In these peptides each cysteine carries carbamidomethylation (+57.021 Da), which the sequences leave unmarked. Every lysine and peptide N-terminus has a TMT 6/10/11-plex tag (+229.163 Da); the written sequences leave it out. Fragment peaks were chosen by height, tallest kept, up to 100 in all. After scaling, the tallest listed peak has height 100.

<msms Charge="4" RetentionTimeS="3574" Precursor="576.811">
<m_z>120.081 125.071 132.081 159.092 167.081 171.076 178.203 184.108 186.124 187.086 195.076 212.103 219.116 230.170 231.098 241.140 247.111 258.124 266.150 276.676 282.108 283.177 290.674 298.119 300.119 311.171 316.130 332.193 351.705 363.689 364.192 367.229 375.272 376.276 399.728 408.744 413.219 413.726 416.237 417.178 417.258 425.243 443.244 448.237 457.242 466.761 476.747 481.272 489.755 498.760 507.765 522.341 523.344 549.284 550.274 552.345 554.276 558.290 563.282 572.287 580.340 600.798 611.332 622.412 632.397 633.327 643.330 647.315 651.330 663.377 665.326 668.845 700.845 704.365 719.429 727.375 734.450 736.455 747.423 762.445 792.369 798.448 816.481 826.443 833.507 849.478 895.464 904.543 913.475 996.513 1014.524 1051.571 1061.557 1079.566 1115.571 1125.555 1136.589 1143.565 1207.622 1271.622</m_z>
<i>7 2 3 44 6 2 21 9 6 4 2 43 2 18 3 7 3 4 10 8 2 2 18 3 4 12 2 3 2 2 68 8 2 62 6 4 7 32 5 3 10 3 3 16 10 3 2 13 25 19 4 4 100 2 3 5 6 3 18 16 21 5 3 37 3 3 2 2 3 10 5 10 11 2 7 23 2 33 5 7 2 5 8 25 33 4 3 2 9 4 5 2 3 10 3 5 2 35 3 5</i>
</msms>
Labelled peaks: y1 376.276, y2 523.344, y3 622.412, y4 736.455, y5 833.507, y5++ 417.258, y6 904.543, b1 367.229, b2 481.272, b2++ 241.140, b3 580.340, b3++ 290.674, b4 727.375, b4++ 364.192, b5 826.443, b5++ 413.726, b6 913.475, b6++ 457.242, b7 1014.524, b7++ 507.765, b8 1143.565, b8++ 572.287, b9++ 665.326, b10++ 700.845, y4-NH3 719.429, y5-NH3 816.481, y5-NH3++ 408.744, b4-CH4SO 663.377, b5-CH4SO 762.445, b6-CH4SO 849.478, b6-H2O 895.464, b6-H2O++ 448.237, b7-H2O 996.513, b7-H2O++ 498.760, b8-CH4SO 1079.566, b8-H2O 1125.555, b8-H2O++ 563.282, a3 552.345, a5 798.448, a8 1115.571, PN-CO internal 184.108, PN internal 212.103, VM[Oxidation]-CO internal 219.116, TE internal 231.098, VM[Oxidation] internal 247.111, WA internal 258.124, EW-H2O internal 298.119, PNV internal 311.171, EW internal 316.130, TEW internal 417.178, immonium F 120.081, immonium W 159.092, intact tag 230.170
Plausible peptides: {"HNVM[Oxidation]VSTEWAAPNVFK": "99%"}
PTMs: oxidation on M4; Chemical formula: C99[13C]8H164N24[15N]2O28S; Theoretical neutral mass: 2303.2138 Da; Order taken from the database: none

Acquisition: Organism(s): Mus musculus. Conditions of this sample: run type: fraction series; material: liver; genotype: Hlcs floxed; time: 24 h fasted; tmt mix: eGFP-injected control and iCre-injected Hlcs liver knockout; fraction: 9. Proteins were cut into peptides with trypsin. The fragmentation method was HCD, and the measurements were made on Orbitrap Fusion Lumos.